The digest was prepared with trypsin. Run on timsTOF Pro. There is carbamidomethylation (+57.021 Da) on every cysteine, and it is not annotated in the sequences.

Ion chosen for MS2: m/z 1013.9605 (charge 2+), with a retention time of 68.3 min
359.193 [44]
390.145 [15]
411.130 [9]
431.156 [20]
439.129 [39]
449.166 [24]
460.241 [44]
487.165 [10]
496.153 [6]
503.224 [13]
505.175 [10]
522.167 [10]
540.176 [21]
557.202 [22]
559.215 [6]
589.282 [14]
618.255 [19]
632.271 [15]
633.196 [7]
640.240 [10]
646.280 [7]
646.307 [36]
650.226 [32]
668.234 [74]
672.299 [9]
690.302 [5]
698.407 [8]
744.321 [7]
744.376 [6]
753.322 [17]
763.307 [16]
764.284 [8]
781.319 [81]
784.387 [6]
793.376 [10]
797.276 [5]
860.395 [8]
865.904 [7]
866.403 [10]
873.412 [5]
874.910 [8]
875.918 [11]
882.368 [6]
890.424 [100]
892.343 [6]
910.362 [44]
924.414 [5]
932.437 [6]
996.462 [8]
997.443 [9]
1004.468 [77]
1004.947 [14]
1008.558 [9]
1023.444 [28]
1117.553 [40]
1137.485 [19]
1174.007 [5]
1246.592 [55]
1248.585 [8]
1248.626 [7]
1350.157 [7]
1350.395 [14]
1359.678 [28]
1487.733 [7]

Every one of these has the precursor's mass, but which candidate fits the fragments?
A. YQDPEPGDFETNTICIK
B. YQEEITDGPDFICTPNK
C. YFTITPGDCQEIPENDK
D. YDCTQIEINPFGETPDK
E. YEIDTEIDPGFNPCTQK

YDCTQIEINPFGETPDK, option D.

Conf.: confident
Peak labels: y_3 359.193 | int. CTQ 390.145 | a_3 411.130 | b_3 439.129 | y_4 460.241 | int. DCTQ 505.175 | b_4-H2O 522.167 | b_4 540.176 | y_5 589.282 | a_5 640.240 | y_6 646.307 | b_5-H2O 650.226 | b_5 668.234 | y_13++ 744.376 | a_6 753.322 | b_6-H2O 763.307 | b_6-NH3 764.284 | b_6 781.319 | y_7 793.376 | y_15-H2O++ 865.904 | y_15-NH3++ 866.403 | y_15++ 874.910 | a_7 882.368 | y_8 890.424 | b_7-H2O 892.343 | b_7 910.362 | y_16++ 932.437 | y_9 1004.468 | parent-H2O++ 1004.947 | b_8 1023.444 | y_10 1117.553 | b_9 1137.485 | y_11 1246.592 | y_12 1359.678 | y_13 1487.733